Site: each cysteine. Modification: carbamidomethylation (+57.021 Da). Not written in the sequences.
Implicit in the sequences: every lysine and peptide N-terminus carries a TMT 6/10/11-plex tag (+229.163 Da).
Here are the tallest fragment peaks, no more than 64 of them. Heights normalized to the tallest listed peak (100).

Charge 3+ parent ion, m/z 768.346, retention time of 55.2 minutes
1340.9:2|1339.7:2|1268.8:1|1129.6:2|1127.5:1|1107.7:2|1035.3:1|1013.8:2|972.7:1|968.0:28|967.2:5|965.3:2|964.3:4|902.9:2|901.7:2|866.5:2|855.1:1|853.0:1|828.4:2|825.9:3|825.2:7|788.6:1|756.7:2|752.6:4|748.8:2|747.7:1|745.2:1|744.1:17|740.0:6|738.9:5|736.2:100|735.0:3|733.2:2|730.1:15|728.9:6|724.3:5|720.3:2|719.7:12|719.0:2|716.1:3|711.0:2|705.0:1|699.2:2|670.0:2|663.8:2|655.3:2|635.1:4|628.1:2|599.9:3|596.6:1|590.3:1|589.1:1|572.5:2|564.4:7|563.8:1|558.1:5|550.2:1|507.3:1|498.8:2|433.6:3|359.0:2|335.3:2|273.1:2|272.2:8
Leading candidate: NNNPQSELAAAHGDSES[Phospho]PR - moderate; or NNNPQSELAAAHGDS[Phospho]ESPR - very weak
Localization is not certain.
Protein: Sorbin and SH3 domain-containing protein 1 (Sorbs1, Q62417)
Neutral mass: 2302.016 Da
Peaks accounted for (best match): {"272.2": "y2", "433.6": "y8-H3PO4^2", "635.1": "b10^2", "730.1": "b12-H2O^2", "738.9": "b12^2", "825.2": "b14^2", "964.3": "y8", "965.3": "y8 M+1"}

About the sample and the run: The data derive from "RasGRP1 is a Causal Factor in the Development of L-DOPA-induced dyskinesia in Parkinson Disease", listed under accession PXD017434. Sample species: Mus musculus. Experimental condition: material: striatum; treatment: L-DOPA; extract: phosphopeptide enrichment (Fe-NTA). Enzyme: trypsin. Recorded with CID fragmentation (instrument: Orbitrap Fusion). The fragment scans are low resolution (about ±0.5 m/z).